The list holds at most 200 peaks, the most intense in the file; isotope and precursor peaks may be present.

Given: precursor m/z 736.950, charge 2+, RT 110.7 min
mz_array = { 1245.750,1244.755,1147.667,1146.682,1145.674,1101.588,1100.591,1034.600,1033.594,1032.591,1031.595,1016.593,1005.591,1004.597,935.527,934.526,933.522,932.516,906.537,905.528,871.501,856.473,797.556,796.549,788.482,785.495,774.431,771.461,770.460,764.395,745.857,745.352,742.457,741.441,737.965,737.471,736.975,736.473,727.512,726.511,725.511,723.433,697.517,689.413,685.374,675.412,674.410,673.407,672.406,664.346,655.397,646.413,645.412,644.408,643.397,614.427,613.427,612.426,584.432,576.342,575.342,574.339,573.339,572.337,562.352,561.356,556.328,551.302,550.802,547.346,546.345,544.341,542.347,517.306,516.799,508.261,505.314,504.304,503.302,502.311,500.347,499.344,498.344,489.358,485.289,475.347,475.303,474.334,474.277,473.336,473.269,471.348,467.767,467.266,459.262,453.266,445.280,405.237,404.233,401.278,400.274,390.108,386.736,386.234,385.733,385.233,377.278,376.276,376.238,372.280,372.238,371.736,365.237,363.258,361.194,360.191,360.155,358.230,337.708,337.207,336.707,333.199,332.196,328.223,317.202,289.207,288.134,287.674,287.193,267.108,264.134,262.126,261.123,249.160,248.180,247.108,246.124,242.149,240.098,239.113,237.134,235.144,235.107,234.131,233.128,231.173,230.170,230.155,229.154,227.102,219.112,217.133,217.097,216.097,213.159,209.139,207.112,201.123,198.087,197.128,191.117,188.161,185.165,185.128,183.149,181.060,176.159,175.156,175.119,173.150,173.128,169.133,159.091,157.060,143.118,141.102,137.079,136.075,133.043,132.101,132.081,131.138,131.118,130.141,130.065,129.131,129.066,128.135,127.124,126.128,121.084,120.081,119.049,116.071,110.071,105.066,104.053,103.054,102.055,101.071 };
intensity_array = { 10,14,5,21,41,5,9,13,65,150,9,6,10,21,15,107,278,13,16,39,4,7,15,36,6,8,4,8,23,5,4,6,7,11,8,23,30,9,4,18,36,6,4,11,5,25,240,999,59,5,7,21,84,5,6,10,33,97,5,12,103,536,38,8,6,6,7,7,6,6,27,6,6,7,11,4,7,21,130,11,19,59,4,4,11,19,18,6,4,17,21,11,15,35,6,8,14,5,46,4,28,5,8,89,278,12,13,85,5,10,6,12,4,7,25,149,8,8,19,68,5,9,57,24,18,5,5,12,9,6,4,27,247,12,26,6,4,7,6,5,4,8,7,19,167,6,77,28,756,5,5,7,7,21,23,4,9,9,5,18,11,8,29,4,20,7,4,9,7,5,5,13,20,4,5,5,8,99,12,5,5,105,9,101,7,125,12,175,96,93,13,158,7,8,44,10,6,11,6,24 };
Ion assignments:
tag reporter 126.128
tag reporter 127.124
tag reporter 128.135
tag reporter 129.131
tag reporter 130.141
tag reporter 131.138
y1 132.101
immonium Y 136.075
immonium Y isotope 137.079
int(VP-CO) 169.133
int(VI-CO) 185.165
int(VP) 197.128
int(VI) 213.159
y2 229.154
y2 isotope 230.155
intact tag 230.170
intact tag isotope 231.173
int(PY-CO) 233.128
int(PY-CO) isotope 234.131
int(PY) 261.123
int(PY) isotope 262.126
a1 289.207
b1 317.202
y3 328.223
int(VPY) 360.191
int(VPY) isotope 361.194
a2 376.238
b2 404.233
b2 isotope 405.237
int(VPYV) 459.262
a3 475.303
b3-H2O 485.289
b3 503.302
b3 isotope 504.304
a4 546.345
a4 isotope 547.346
b4-H2O 556.328
b4 574.339
b4 isotope 575.342
b4 2nd isotope 576.342
a5 645.412
a5 isotope 646.413
b5-H2O 655.397
b5 673.407
b5 isotope 674.410
b5 2nd isotope 675.412
b6 770.460
b6 isotope 771.461
a7 905.528
a7 isotope 906.537
b7 933.522
b7 isotope 934.526
b7 2nd isotope 935.527
a8 1004.597
b8 1032.591
b8 isotope 1033.594
b8 2nd isotope 1034.600
b9 1145.674
b9 isotope 1146.682
Best match: (+229.16)-SSVAVPYVIVPL
Match confidence: 99%
Lower-ranked matches: n/a
Monoisotopic mass: 1471.8853 Da | Explained intensity: 71% | Protein match: Complement C3 (C3, Q2UVX4) | Position in protein: 891-902 | Neutral mass: 1471.885 Da | Termini: one end was not made by the enzyme | Order not shown by the fragments: none

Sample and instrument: The sample was sourced from Bos taurus. Digestion was done with trypsin. MS instrument: Q Exactive.